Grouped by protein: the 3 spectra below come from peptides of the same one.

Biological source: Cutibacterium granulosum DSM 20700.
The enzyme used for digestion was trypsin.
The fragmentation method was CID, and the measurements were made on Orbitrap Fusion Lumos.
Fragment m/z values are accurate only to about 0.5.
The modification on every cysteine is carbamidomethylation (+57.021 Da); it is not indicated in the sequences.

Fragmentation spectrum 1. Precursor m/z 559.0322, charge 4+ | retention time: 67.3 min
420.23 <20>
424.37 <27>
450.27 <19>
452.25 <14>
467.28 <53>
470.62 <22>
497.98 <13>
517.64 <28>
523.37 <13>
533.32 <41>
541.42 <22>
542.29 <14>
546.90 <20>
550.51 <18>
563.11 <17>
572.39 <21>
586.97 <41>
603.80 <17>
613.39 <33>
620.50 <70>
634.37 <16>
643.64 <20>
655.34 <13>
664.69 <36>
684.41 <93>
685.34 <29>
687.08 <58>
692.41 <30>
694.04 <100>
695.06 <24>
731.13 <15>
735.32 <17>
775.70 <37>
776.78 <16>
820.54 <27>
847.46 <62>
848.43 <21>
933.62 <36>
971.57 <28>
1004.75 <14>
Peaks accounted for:
y11^2	694.04
b7	684.41
y10^2	620.50
b8	847.46
b18^3	687.08
y12^2	775.70
y17^3	664.69
b6	613.39
b7 iso1	685.34
y12^3	517.64
y6-H2O	820.54
b8 iso1	848.43
b9^2	497.98
First choice: IELADAAYFEGNTHIYLHR
How sure: firm, 99%

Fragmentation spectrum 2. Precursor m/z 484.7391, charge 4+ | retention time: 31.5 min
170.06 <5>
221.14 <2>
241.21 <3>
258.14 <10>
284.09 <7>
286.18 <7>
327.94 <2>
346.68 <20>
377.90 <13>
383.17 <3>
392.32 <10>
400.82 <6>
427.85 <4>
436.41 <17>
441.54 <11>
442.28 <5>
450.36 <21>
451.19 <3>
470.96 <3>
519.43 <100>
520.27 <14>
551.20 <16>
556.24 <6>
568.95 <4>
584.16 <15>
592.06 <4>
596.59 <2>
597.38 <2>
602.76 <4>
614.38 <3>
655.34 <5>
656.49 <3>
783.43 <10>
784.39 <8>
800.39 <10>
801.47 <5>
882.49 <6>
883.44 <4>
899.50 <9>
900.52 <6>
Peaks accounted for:
y9^2	519.43
b7^2	450.36
y9^3	346.68
y14^3	551.20
y15^3	584.16
y6^2	377.90
b6	800.39
b6-NH3	783.43
a2	258.14
b7	899.50
b7-NH3	882.49
b6^2	400.82
b7 iso1	900.52
y5	655.34
b6 iso1	801.47
b7-NH3 iso1	883.44
y10^2	568.95
y8^2	470.96
b3-NH3	383.17
y5 iso1	656.49
y3^2	221.14
First choice: WVNRDEVPADVVDHER
How sure: firm, 99%

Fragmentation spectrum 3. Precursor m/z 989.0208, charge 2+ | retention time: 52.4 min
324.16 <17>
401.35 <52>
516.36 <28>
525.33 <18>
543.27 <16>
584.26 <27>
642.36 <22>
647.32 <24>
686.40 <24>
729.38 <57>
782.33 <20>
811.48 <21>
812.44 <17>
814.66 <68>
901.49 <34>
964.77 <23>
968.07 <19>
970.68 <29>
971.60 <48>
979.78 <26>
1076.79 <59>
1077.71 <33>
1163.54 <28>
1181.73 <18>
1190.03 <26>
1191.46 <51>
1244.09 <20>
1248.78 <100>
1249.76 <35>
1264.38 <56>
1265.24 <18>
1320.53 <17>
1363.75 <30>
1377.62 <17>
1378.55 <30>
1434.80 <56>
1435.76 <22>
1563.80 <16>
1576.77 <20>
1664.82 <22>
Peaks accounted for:
y11	1248.78
y7	814.66
y9	1076.79
b7	729.38
y13	1434.80
y3	401.35
y11 iso1	1249.76
b9	901.49
y9 iso1	1077.71
y12	1363.75
b11	1163.54
y4	516.36
y6	686.40
y13 iso1	1435.76
y15	1664.82
y14^2	782.33
b15	1576.77
b5-H2O	525.33
y14	1563.80
b5	543.27
First choice: KALTEADGDFDKAVDLLR
How sure: firm, 99%

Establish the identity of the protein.
Elongation factor Ts (tsf, U1F3E8).

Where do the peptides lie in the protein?
KALTEADGDFDKAVDLLR (24-41), IELADAAYFEGNTHIYLHR (132-150), WVNRDEVPADVVDHER (187-202).

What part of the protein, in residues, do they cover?
Coverage 20% (53/270 residues).